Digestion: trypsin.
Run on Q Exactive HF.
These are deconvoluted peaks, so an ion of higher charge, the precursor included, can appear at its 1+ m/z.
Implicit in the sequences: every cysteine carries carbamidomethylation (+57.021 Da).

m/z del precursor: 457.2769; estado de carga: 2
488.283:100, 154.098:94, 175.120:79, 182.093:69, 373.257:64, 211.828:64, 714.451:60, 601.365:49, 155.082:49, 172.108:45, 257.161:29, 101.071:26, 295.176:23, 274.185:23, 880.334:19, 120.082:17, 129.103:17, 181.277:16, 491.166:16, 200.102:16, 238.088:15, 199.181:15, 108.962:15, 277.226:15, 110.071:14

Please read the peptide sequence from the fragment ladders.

The neutral mass is 912.539 Da for the 2+ precursor at m/z 457.2769.

y series, C-terminal residue first, counted from water plus a proton (19.018):
y1 175.120: +156.102 = R
y2 274.185: +99.065 = V
y3 373.257: +99.072 = V
y4 488.283: +115.026 = D
y5 601.365: +113.082 = L/I
y6 714.451: +113.086 = L/I
Interval from the last y ion to the full peptide (MH+): 199.10 = tentatively A + Q, order unknown

Combined: <gap 199.10>LLDVVR. These steps give only the mass of each gap. Mass does not tell L from I, so L stands for either.

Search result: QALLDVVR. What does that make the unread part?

199.10: QA, 199.096 by calculation
Its calculated mass is 912.539 Da, and the precursor gives 912.539.

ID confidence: 99%
Fragment ions: 175.120: y1 +R | 274.185: y2 +V | 373.257: y3 +V | 488.283: y4 +D | 601.365: y5 +L | 714.451: y6 +L | 200.102: b2 +QA | 257.161: y2-NH3 | 182.093: b2-H2O | 295.176: b3-H2O | 101.071: a1 | 172.108: a2